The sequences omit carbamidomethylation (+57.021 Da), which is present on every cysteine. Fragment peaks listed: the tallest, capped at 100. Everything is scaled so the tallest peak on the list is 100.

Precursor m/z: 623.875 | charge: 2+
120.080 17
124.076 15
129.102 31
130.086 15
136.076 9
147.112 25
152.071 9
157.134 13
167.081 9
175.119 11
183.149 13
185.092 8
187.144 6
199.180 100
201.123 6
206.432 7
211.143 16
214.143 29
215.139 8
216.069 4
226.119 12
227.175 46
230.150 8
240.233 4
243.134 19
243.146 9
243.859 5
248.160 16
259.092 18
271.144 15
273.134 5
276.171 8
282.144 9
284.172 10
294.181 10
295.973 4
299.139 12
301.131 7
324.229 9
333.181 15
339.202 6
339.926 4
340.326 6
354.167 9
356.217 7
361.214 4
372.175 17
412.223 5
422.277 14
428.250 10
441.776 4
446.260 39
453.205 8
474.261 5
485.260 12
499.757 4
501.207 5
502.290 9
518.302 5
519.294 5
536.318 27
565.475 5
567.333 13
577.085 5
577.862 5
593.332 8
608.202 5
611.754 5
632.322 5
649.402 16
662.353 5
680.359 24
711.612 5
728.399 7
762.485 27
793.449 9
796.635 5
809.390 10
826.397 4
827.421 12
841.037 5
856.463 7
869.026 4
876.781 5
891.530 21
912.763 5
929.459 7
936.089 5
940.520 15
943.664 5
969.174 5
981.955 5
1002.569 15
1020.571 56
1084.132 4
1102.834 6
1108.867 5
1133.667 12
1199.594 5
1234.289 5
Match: LLEELLNKFK
Est. probability: 0.99
Modified residues: none
Elemental formula: C59H99N13O16
Calculated monoisotopic mass: 1245.7333 Da
Explained intensity: 47%
Cleavages seen: 9 of 9
Protein's organism: Homo sapiens
Order not shown by the fragments: none
Fragment matches:
120.080  imm F
129.102  y1-18
130.086  y1-17
147.112  y1
199.180  a2
215.139  int(LE-28)
227.175  b2
243.134  int(LE)
243.146  int(NK)
259.092  int(EE)
276.171  y2-18
294.181  y2
354.167  int(LEE-18)
356.217  b3
372.175  int(LEE)
422.277  y3
485.260  b4
519.294  y4-17
536.318  y4
567.333  y9^2
649.402  y5
762.485  y6
891.530  y7
1002.569  y8-18
1020.571  y8

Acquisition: Material from Homo sapiens was analysed. Recorded for this sample: clinical group: histologically normal; time: fetal; material: heart; extract: basic reversed-phase peptide fractionation; method: basic reversed-phase fractionation, LTQ Orbitrap Elite; fraction: 15. The protease here was trypsin. The data were collected using HCD fragmentation.